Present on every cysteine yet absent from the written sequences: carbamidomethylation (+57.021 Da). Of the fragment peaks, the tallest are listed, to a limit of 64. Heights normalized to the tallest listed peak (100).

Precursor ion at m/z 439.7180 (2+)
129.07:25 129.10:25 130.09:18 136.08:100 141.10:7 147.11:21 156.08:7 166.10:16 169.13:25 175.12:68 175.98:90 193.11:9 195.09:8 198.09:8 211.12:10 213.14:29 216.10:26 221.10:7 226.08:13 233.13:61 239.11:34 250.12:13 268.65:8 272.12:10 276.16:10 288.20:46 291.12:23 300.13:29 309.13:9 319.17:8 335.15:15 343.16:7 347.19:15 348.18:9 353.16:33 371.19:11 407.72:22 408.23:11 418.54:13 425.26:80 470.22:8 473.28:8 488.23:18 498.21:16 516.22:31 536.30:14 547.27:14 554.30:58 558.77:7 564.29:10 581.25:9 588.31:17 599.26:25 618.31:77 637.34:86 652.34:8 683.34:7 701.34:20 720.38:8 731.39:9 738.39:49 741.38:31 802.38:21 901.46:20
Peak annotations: 129.10: y1-18, 130.09: y1-17, 147.11: y1, 233.13: a2, 276.16: y2, 347.19: y3, 407.72: precursor-64^2, 547.27: y5, 618.31: y6, 731.39: y7
Candidate sequences: {"M[+15.9949]IAAEAEK": "probable, 90%"}
Modifications: oxidation on M1
Bond coverage: 6 of 7
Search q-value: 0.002
Protein: Podocin (NPHS2, Q9NP85)
Residues: 292-299
Precursor neutral mass: 877.421 Da
Order not fixed by the main ion series: A4-E5
Probable second peptide in the scan: HTNYTM[+15.9949]EHIR (3+, m/z 439.87): 175.12: y1, 239.11: b2, 288.20: y2, 353.16: b3, 425.26: y3, 516.22: b4, 554.30: y4, 701.34: y5, 802.38: y6

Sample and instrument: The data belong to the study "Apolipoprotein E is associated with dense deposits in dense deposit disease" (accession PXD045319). Taxonomy: Homo sapiens. Sample details: material: laser-microdissected glomeruli (FFPE kidney biopsy). Proteins were cut into peptides with trypsin.